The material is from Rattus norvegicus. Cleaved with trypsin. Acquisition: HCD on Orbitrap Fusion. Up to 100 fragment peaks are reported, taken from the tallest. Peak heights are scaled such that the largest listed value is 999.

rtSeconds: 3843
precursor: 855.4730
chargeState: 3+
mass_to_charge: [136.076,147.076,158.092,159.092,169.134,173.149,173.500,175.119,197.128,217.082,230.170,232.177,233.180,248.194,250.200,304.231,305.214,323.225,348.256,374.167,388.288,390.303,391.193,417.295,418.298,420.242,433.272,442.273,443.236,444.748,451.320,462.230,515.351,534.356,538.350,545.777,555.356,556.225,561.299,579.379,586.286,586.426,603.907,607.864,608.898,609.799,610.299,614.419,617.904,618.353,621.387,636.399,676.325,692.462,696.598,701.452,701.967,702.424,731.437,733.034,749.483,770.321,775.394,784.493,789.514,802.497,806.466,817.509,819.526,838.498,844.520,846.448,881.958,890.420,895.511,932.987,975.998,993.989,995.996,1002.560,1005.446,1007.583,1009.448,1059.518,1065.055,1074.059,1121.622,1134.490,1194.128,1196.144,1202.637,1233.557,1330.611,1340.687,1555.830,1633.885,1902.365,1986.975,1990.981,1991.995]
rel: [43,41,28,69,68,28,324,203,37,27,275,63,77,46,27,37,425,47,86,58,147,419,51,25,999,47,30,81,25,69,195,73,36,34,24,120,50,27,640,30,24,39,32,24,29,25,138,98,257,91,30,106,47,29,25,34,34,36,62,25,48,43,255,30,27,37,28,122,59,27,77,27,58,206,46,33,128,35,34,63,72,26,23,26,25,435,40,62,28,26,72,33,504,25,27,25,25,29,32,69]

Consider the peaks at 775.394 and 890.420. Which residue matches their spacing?
Measured gap 115.026 versus residue mass 115.027: a match to aspartate (D).

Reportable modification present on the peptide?
Reportable modification: yes; a TMTpro tag on the N-terminus and a TMTpro tag on K6.

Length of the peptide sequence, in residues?
18 residues in total.

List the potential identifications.
(tmtpro)-LPVSTK(tmtpro)PVEDDVDVASER
Certainty: high

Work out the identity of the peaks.
y1-NH3 158.092 | int(PV-CO) 169.134 | y1 175.119 | int(PV) 197.128 | int(SE) 217.082 | intact tag 305.214 | y3-NH3 374.167 | a1 390.303 | y3 391.193 | b1 418.298 | y4 462.230 | b2 515.351 | int(TK(tmtpro)) 534.356 | int(PVEDD) 556.225 | y5 561.299 | a3 586.426 | b6-H2O^2 608.898 | b3 614.419 | b6^2 617.904 | int(STK(tmtpro)) 621.387 | y6 676.325 | b4 701.452 | y7 775.394 | b5-H2O 784.493 | b5 802.497 | int(PVSTK(tmtpro)) 817.509 | y13^2 881.958 | y8 890.420 | b11^2 895.511 | y15^2 975.998 | b13^2 1002.560 | y9 1005.446 | y17-H2O^2 1065.055 | y17^2 1074.059 | y10 1134.490 | y11 1233.557 | y12 1330.611